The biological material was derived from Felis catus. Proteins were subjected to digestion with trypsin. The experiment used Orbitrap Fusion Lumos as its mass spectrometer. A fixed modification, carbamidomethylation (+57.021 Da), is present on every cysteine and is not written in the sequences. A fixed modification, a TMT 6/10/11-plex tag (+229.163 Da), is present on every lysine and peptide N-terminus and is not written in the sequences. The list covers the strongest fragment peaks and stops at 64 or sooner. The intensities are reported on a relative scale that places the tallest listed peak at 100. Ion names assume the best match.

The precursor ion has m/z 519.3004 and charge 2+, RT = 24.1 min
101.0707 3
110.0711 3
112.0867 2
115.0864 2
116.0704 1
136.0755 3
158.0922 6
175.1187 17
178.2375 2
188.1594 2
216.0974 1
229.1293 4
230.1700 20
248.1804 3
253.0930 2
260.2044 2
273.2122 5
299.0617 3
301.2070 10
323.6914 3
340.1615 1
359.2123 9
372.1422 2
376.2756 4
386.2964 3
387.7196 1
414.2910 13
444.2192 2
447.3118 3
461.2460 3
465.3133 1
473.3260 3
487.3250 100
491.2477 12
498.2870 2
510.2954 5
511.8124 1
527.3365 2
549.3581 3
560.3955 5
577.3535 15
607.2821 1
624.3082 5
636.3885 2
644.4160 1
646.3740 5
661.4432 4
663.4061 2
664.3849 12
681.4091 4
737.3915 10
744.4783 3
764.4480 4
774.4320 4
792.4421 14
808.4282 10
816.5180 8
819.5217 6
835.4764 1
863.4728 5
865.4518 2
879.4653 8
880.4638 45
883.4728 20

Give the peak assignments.
175.1187 is y(1) +R | 461.2460 is y(4) +SQA | 624.3082 is y(5) +Y | 737.3915 is y(6) +L | 301.2070 is b(1) +A | 414.2910 is b(2) +L | 577.3535 is b(3) +Y | 664.3849 is b(4) +S | 792.4421 is b(5) +Q | 863.4728 is b(6) +A | 158.0922 is y(1)-NH3 | 229.1293 is y(2)-NH3 | 444.2192 is y(4)-NH3 | 607.2821 is y(5)-NH3 | 646.3740 is b(4)-H2O | 774.4320 is b(5)-H2O | 273.2122 is a(1) | 386.2964 is a(2) | 549.3581 is a(3) | 636.3885 is a(4) | 764.4480 is a(5) | 510.2954 is precursor-H2O(2+) | 101.0707 is imm Q | 112.0867 is imm R-NH3 | 136.0755 is imm Y | 230.1700 is whole tag

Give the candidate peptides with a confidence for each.
ALYSQAR
Estimated confidence: almost certain, 99%

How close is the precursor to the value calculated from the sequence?
The m/z calculates to 519.3007, so the error is -0.6 ppm.

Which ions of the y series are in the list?
y1, y4, y5 and y6.